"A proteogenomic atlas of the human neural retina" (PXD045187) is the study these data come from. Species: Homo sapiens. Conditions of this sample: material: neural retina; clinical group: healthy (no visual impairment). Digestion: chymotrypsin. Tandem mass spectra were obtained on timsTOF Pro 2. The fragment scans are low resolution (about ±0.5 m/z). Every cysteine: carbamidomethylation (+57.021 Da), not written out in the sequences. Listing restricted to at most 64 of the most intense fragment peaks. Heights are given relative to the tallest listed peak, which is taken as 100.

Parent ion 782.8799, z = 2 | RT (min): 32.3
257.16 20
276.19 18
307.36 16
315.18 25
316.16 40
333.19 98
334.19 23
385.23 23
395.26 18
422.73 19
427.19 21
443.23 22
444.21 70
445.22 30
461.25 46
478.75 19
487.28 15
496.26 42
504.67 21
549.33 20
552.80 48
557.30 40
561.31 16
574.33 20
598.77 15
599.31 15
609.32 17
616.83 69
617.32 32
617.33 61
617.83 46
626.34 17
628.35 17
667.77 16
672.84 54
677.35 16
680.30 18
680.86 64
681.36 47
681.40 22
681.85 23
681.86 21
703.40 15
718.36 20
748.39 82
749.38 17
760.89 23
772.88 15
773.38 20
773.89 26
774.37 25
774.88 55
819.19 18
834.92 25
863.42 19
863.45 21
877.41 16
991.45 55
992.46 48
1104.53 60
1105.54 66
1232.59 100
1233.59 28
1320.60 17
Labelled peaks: 315.18 is y2-H2O; 316.16 is y2-NH3; 333.19 is y2; 443.23 is y3-H2O; 444.21 is y3-NH3; 461.25 is y3; 496.26 is b8 2+; 552.80 is b9 2+; 557.30 is y4-NH3; 574.33 is y4; 616.83 is b10 2+; 677.35 is b5; 680.86 is b11 2+; 703.40 is y5; 748.39 is b6; 749.38 is b6 13C; 773.89 is precursor-H2O 2+; 991.45 is b8; 1104.53 is b9; 1232.59 is b10; 1233.59 is b10 13C; 1320.60 is y10
Suggested sequence: MLFREANELQQW - confident
PTMs: none; Formula: C70H105N19O20S; Precursor error: -3.3 ppm; Matched intensity: 48%; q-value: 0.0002; Source protein: Spectrin alpha chain, non-erythrocytic 1 (SPTAN1, Q13813); Protein positions: 1095-1106; Protein's organism: Homo sapiens; Measured neutral mass: 1563.745 Da; Order not shown by the fragments: M1-L2, F3-E5